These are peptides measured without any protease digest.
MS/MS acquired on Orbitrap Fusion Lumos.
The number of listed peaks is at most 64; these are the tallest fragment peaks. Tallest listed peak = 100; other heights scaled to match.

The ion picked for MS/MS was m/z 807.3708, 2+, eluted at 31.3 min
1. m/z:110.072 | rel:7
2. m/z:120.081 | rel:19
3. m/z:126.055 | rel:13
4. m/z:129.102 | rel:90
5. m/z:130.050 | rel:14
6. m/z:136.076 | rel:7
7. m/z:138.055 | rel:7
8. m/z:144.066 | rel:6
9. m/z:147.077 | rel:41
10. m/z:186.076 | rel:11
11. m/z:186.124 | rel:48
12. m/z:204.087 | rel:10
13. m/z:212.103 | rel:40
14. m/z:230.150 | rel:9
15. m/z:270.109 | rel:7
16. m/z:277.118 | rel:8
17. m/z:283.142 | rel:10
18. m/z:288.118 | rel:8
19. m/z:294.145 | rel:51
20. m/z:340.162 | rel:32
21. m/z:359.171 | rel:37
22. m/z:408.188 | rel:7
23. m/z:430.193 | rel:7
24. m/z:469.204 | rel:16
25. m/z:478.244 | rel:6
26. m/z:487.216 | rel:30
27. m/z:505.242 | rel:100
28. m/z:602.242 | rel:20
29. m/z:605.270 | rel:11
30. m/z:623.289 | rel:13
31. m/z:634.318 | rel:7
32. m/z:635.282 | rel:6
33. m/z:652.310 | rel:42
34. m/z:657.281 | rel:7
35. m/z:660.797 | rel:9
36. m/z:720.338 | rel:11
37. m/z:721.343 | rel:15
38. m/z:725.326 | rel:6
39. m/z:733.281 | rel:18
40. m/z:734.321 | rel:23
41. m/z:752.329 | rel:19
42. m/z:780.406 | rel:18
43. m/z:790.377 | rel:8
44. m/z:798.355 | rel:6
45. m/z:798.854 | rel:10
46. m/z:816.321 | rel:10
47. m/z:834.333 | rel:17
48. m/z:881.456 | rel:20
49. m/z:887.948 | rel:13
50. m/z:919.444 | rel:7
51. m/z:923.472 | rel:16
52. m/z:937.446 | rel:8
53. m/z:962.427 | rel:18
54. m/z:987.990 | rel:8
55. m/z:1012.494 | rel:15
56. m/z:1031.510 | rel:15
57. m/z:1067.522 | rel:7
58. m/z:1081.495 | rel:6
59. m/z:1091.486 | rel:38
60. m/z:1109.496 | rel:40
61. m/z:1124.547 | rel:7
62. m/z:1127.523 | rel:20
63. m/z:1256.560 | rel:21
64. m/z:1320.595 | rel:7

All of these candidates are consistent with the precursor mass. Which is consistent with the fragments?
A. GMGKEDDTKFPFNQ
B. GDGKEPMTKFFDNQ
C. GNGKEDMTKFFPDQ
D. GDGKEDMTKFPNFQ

Selected: D, GDGKEDMTKFPNFQ.

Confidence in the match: very strong
Identified fragments: {"y1": 147.077, "y2": 294.145, "y3": 408.188, "y4": 505.242, "y5": 652.310, "y6": 780.406, "y7": 881.456, "y8": 1012.494, "y9": 1127.523, "y10": 1256.560, "y12++": 721.343, "b5": 487.216, "b6": 602.242, "b7": 733.281, "b8": 834.333, "b9": 962.427, "b10": 1109.496, "b12": 1320.595, "b12++": 660.797, "y1-NH3": 130.050, "y2-NH3": 277.118, "y5-NH3": 635.282, "b4-H2O": 340.162, "b5-H2O": 469.204, "b8-H2O": 816.321, "b10-H2O": 1091.486, "b13-H2O++": 725.326, "a10": 1081.495, "p-NH3++": 798.854, "int(GK)": 186.124, "int(PN)": 212.103, "int(TK)": 230.150, "int(FPN)": 359.171, "int(DGKE)": 430.193, "immonium F": 120.081}